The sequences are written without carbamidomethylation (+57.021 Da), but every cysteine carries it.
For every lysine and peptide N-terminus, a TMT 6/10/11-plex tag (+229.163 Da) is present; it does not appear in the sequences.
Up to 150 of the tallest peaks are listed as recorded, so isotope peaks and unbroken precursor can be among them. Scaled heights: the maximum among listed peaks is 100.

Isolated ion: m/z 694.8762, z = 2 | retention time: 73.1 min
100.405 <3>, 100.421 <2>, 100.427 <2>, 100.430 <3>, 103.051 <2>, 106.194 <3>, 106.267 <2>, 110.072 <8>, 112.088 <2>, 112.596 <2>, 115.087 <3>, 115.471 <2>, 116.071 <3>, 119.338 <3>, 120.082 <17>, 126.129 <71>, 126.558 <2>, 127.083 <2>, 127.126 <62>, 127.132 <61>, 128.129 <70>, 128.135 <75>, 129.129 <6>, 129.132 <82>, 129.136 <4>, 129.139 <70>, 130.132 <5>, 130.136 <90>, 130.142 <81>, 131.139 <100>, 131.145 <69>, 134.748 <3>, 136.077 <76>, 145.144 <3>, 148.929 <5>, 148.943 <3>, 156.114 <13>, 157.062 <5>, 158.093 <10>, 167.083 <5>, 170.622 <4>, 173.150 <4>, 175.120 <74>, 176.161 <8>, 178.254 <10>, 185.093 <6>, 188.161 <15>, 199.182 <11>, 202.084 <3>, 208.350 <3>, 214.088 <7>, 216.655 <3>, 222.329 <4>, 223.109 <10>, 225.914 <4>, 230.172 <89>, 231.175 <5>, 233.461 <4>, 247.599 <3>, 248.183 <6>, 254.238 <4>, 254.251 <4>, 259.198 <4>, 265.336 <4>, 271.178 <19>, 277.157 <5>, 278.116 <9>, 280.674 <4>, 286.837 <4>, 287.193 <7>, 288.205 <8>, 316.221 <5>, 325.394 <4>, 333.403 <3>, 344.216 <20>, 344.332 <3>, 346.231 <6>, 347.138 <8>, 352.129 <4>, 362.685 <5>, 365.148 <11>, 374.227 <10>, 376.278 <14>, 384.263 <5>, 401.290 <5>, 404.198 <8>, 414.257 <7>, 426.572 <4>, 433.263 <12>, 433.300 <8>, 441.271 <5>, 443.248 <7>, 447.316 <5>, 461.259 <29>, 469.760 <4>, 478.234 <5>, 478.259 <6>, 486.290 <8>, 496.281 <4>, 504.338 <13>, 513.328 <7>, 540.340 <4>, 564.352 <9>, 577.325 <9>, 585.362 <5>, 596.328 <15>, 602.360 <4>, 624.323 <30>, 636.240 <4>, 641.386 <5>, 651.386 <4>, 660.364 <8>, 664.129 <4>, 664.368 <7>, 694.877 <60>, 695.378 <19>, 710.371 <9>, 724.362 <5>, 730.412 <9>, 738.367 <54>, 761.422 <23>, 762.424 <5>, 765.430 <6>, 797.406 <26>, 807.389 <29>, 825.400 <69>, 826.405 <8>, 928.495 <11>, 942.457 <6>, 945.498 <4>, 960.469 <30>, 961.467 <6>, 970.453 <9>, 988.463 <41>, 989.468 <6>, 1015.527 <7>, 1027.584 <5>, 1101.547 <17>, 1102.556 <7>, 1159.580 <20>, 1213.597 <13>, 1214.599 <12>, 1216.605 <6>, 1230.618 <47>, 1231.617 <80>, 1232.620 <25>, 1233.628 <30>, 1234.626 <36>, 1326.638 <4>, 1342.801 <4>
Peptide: GSSYNSYLIR
Conf.: 99%
Modifications: only the fixed ones | Chemical formula: C59[13C]4H98N15[15N]O19 | Explained intensity: 70% | Neutral mass: 1387.738 Da
Fragment assignments: 175.120 is y1+ +R | 288.205 is y2+ +I | 401.290 is y3+ +L | 564.352 is y4+ +Y | 651.386 is y5+ +S | 765.430 is y6+ +N | 928.495 is y7+ +Y | 1015.527 is y8+ +S | 287.193 is b1+ +G | 374.227 is b2+ +S | 461.259 is b3+ +S | 624.323 is b4+ +Y | 738.367 is b5+ +N | 825.400 is b6+ +S | 988.463 is b7+ +Y | 1101.547 is b8+ +L | 158.093 is y1-NH3+ | 271.178 is y2-NH3+ | 384.263 is y3-NH3+ | 443.248 is b3-H2O+ | 807.389 is b6-H2O+ | 970.453 is b7-H2O+ | 259.198 is a1+ | 346.231 is a2+ | 433.263 is a3+ | 596.328 is a4+ | 710.371 is a5+ | 797.406 is a6+ | 960.469 is a7+ | 694.877 is prec++ | 202.084 is internal NS | 277.157 is internal YL | 278.116 is internal YN | 347.138 is internal SYN-H2O | 365.148 is internal SYN | 478.234 is internal NSYL | 112.088 is immonium R-NH3 | 136.077 is immonium Y | 230.172 is tag ion | 126.129 is tag reporter | 127.126 is tag reporter | 127.132 is tag reporter | 128.129 is tag reporter | 128.135 is tag reporter | 129.129 is tag reporter | 129.132 is tag reporter | 129.136 is tag reporter | 129.139 is tag reporter | 130.132 is tag reporter | 130.136 is tag reporter | 130.142 is tag reporter | 131.139 is tag reporter | 131.145 is tag reporter | 231.175 is tag ion iso1 | 695.378 is prec++ iso1 | 826.405 is b6+ iso1 | 961.467 is a7+ iso1 | 989.468 is b7+ iso1 | 1102.556 is b8+ iso1

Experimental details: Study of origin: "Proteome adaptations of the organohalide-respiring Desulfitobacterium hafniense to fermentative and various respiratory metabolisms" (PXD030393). The sample analysed here came from Desulfitobacterium hafniense DCB-2. The sample: strain: DCB-2; material: cells; extract: OFF-Gel peptide fraction; fraction: 12. Proteins were proteolysed with trypsin. MS/MS on Orbitrap Fusion Lumos, fragmentation by HCD.